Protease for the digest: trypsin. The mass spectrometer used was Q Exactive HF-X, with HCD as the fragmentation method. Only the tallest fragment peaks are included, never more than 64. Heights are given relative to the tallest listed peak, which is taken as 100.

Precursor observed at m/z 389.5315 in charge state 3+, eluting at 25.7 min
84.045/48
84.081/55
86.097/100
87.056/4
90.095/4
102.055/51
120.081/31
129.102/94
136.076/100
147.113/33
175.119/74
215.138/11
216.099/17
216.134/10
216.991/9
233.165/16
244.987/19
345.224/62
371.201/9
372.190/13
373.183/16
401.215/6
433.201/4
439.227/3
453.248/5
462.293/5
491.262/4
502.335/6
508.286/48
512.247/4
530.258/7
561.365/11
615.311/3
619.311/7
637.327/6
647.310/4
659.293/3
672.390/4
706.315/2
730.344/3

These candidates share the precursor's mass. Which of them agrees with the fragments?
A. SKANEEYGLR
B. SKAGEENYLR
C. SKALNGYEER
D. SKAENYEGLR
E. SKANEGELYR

Option A, SKANEEYGLR. Matched b and y fragment ions: 8 for A, 2 for B, 3 for C, 5 for D and 5 for E.

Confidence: 99%
Labelled peaks: 175.119 = y1; 345.224 = y3; 508.286 = y4; 637.327 = y5; 216.134 = b2; 401.215 = b4; 530.258 = b5; 659.293 = b6; 491.262 = y4-17; 619.311 = y5-18; 512.247 = b5-18; 84.045 = imm. E-18; 84.081 = imm. K-17; 86.097 = imm. L/I; 87.056 = imm. N; 102.055 = imm. E; 136.076 = imm. Y